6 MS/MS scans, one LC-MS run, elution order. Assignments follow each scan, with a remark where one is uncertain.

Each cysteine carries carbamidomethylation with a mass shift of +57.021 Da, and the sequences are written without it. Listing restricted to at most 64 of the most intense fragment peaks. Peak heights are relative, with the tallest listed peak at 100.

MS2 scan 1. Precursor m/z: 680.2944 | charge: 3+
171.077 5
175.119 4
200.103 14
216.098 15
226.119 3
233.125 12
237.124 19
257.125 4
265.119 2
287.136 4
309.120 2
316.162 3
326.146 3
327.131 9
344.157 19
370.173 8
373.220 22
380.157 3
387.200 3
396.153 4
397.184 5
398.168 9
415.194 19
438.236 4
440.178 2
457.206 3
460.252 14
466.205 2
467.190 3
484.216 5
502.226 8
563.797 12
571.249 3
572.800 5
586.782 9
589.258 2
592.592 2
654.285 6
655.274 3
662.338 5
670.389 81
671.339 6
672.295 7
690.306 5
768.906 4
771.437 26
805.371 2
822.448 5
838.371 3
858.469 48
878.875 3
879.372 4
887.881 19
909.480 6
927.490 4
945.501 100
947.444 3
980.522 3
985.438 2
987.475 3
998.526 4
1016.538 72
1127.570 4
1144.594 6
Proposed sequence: TYGQNDHTHFGNNDFGSK
Match probability: 60%
Fragment ions:
a2: 237.124
b2: 265.119
y4: 438.236
y9-H2O²⁺: 484.216
y12-NH3²⁺: 672.295
y8: 838.371
y16-H2O²⁺: 878.875
y16-NH3²⁺: 879.372
y16²⁺: 887.881
y9: 985.438
Likely also present: SGAQASSTPLSPTR, 2+, precursor 680.35. Ions: y1 175.119, b3 216.098, b4 344.157, y3 373.220, b5 415.194, y4 460.252, b6 502.226, b7 589.258, y6 670.389, b8 690.306, y7 771.437, y8 858.469, y9 945.501, b11 987.475, y10 1016.538, y11 1144.594

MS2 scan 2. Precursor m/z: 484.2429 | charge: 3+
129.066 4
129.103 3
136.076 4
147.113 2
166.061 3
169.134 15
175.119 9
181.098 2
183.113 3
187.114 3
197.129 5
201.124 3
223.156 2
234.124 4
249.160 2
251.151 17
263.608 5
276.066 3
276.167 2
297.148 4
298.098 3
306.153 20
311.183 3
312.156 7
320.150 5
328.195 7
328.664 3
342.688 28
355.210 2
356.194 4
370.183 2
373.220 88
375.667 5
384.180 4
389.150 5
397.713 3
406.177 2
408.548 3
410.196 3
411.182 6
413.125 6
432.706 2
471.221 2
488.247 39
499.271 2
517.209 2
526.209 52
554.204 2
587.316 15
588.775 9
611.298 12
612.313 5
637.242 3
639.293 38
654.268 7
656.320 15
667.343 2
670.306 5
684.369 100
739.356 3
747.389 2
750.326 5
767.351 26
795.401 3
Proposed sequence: IHCDLQPVDPTR
Match probability: 99%
Chemical formula: C61H99N19O20S | Error: +2.4 ppm | From protein: Endoglin (Eng, A0A8C2MBV1) | Protein positions: 28-39 | Organism: Cricetulus griseus
Fragment ions:
int. PV-CO: 169.134
y1: 175.119
y3²⁺: 187.114
int. PV: 197.129
a2: 223.156
b2: 251.151
b4²⁺: 263.608
int. CD: 276.066
y2: 276.167
int. HC: 298.098
int. PVD: 312.156
b5²⁺: 320.150
y6²⁺: 342.688
y3-H2O: 355.210
y3-NH3: 356.194
y3: 373.220
b6-NH3²⁺: 375.667
b6²⁺: 384.180
int. CDL: 389.150
y7-H2O²⁺: 397.713
b3: 411.182
int. HCD: 413.125
b7²⁺: 432.706
y4-NH3: 471.221
y4: 488.247
int. CDLQ: 517.209
b4: 526.209
y5: 587.316
a5: 611.298
b5: 639.293
y6-NH3: 667.343
y6: 684.369
a6: 739.356
b6-NH3: 750.326
b6: 767.351
y7-NH3: 795.401

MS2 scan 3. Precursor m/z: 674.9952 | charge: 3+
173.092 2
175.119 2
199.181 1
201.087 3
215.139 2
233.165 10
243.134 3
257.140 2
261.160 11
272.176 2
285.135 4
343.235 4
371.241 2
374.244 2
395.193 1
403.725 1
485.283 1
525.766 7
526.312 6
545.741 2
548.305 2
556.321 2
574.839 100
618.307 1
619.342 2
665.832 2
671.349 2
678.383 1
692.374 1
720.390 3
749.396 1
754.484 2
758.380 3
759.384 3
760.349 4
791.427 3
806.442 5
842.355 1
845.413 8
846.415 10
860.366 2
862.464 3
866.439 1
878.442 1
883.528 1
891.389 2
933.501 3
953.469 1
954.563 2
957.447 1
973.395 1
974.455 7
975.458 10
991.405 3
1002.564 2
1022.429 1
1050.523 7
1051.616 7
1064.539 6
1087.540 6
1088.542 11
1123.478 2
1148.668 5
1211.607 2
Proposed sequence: QVETEESGMVAAATASSNLK
Match probability: 90%
Chemical formula: C82H139N23O34S | Error: +3.1 ppm
Fragment ions:
y3: 374.244
y5: 548.305
y6: 619.342
y7: 720.390
y8: 791.427
b8-H2O: 842.355
b8: 860.366
y9: 862.464
y10: 933.501
b9-H2O: 973.395
b9: 991.405
Likely also present: LFLESSDANPVR, 2+, precursor 674.35. Ions: y1 175.119, b2 261.160, y3 371.241, y4 485.283, y5 556.321, y6 671.349, y7 758.380, y8 845.413, y9 974.455, y10 1087.540

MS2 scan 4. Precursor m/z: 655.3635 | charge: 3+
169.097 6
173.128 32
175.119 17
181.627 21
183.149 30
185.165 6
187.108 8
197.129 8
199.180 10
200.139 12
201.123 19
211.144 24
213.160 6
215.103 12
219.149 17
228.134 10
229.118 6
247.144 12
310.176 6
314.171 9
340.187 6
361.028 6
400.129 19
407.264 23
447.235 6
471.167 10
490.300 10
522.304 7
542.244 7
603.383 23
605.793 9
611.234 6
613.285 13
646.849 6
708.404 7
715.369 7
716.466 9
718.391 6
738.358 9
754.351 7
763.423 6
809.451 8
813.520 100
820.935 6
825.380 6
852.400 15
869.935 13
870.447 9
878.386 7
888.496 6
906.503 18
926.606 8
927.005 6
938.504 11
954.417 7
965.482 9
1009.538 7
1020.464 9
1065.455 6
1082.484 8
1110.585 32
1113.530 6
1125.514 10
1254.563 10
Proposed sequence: VFDSSSLSSQIPLLTTIR
Match probability: 90%
Chemical formula: C87H146N22O29 | Error: +3.1 ppm | From protein: WD repeat-containing protein 76 (Wdr76, A0A9J7G8W8) | Protein positions: 520-537 | Organism: Cricetulus griseus
Fragment ions:
y1: 175.119
a2: 219.149
b2: 247.144
y7²⁺: 407.264
y4: 490.300
y5: 603.383
y6: 716.466
y7: 813.520
y8: 926.606
b10-H2O: 1020.464

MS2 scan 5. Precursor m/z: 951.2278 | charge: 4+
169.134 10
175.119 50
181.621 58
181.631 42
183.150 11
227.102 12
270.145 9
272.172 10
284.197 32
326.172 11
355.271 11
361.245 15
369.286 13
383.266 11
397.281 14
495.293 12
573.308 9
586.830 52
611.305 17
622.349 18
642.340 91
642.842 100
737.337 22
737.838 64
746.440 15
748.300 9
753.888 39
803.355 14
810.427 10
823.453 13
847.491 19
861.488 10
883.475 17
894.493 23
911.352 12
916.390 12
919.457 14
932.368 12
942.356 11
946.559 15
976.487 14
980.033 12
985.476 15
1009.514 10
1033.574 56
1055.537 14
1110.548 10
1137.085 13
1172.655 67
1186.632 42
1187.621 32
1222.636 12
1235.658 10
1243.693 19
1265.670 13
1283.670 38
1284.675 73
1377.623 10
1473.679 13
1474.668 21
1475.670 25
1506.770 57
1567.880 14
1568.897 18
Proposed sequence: SSIEDSESVGPVASDFEPPISTDLVAPEVTGQSITLK
Match probability: 60%
Fragment ions:
b3-H2O: 270.145
y3: 361.245
y11²⁺: 586.830
y12²⁺: 622.349
y7: 746.440
b7: 748.300
y8: 847.491
b9-H2O: 916.390
y9: 946.559
y20²⁺: 1033.574
y11: 1172.655
y12: 1243.693

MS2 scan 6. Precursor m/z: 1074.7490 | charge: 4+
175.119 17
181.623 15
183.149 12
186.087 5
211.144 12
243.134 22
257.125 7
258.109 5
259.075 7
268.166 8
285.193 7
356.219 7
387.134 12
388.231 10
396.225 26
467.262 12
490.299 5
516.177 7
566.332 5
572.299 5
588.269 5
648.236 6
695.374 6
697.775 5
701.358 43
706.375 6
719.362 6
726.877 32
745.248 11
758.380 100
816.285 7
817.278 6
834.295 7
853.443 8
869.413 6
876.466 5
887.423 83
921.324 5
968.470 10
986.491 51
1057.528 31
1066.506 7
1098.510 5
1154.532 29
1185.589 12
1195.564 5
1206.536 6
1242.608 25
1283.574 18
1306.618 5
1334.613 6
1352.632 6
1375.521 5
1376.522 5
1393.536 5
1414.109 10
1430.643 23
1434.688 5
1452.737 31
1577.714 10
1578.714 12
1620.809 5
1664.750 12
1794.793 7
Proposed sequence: EM[Oxidation]QENDASMQNVVFDYLHATAFQGTPLGQAVEGPSENVR
Match probability: 90%
Chemical formula: C183H279N51O65S2 | Error: +3.1 ppm
Fragment ions:
y1: 175.119
int. PL-CO: 183.149
int. QG: 186.087
int. PL: 211.144
int. GQA: 257.125
int. QE: 258.109
b2-H2O: 259.075
int. PLG: 268.166
b3-H2O: 387.134
y3: 388.231
int. PLGQ: 396.225
int. PLGQA: 467.262
b4-H2O: 516.177
int. PLGQAV: 566.332
b5: 648.236
y6: 701.358
y14²⁺: 726.877
b6-H2O: 745.248
y7: 758.380
b7-H2O: 816.285
b7: 834.295
y8-H2O: 869.413
y8: 887.423
b8: 921.324
y9: 986.491
y10: 1057.528
y11: 1185.589
y12: 1242.608
b12-H2O: 1375.521
b12-NH3: 1376.522
b12: 1393.536
b25-NH3²⁺: 1414.109
y14: 1452.737
Likely also present: IEIESFFEGEDFSETLTR, 2+, precursor 1075.00. Ions: b2 243.134, b3 356.219, y4 490.299, y6 706.375, b6 719.362, y7 853.443, y8 968.470, y10 1154.532, y11 1283.574, y12 1430.643, y13 1577.714, y14 1664.750

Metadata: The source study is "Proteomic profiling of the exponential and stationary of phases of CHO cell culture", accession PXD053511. Source species: Cricetulus griseus. Proteins were digested with trypsin. The mass spectrometer used was Orbitrap Eclipse, with HCD as the fragmentation method.